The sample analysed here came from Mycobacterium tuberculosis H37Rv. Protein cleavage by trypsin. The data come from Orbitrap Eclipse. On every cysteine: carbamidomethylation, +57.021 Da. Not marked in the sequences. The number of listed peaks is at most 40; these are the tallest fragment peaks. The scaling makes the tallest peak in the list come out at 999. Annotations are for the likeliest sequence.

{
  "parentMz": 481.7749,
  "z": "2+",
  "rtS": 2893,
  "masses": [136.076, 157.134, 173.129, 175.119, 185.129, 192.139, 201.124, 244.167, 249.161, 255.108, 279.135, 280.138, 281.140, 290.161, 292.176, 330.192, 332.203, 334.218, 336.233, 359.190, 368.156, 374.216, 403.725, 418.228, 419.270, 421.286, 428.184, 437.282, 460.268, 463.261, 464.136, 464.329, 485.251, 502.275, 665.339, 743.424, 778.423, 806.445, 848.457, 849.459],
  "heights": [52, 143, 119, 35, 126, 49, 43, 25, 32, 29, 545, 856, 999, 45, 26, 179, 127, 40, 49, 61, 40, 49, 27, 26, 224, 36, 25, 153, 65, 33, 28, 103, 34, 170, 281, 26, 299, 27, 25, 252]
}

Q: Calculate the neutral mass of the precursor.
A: Take the m/z, subtract 1.00728, multiply what remains by 2, and you get 961.535 Da.

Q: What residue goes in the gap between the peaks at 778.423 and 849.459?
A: It works out to 71.036, which fits alanine (A) (residue mass 71.037).

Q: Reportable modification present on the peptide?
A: None to report.

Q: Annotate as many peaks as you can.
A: {"y6": 778.423, "y5": 665.339, "y7": 849.459, "y4": 502.275, "a2": 157.134, "b2": 185.129, "immonium Y": 136.076, "y3": 374.216, "y1": 175.119, "y4-NH3": 485.251}

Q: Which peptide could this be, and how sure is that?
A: IALYQQAR
Conf.: confident, 99%

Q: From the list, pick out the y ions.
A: y1, y3, y4, y5, y6 and y7.

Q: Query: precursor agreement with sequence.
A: Theoretical m/z = 481.7745, thus error = +0.8 ppm.

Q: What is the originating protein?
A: ESX-5 secretion-associated protein EspG5 (espG5, O53943), residues 252 to 259.

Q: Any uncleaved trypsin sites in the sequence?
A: No missed cleavages.